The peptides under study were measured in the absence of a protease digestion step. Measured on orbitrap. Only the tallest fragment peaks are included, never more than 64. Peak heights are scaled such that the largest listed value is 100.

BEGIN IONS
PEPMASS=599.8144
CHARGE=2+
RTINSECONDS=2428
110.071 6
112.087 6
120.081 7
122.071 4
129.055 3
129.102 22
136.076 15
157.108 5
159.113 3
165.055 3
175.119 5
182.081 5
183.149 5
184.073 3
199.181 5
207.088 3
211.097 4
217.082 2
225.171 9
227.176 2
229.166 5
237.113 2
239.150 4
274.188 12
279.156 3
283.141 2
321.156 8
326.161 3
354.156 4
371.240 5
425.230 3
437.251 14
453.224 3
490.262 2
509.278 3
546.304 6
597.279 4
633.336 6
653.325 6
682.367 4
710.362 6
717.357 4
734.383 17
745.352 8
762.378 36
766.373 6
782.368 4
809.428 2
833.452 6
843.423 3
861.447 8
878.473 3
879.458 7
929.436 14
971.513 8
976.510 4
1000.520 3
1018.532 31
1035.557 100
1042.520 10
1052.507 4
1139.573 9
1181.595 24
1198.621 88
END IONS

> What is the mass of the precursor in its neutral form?
By the relation M = (m/z − 1.00728) × 2, M is 1197.614 Da.

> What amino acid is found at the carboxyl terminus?
Tyrosine, symbol Y.

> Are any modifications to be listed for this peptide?
Nope.

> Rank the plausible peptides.
RIFESEVRY
How sure: very strong, 99%

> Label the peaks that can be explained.
182.081 y_1
437.251 y_3
653.325 y_5
782.368 y_6
929.436 y_7
1042.520 y_8
546.304 b_4
633.336 b_5
762.378 b_6
861.447 b_7
509.278 b_8++
321.156 y_2-NH3
745.352 b_6-NH3
1000.520 b_8-NH3
734.383 a_6
833.452 a_7
1198.621 parent
112.087 Imm-R-NH3
120.081 Imm-F
136.076 Imm-Y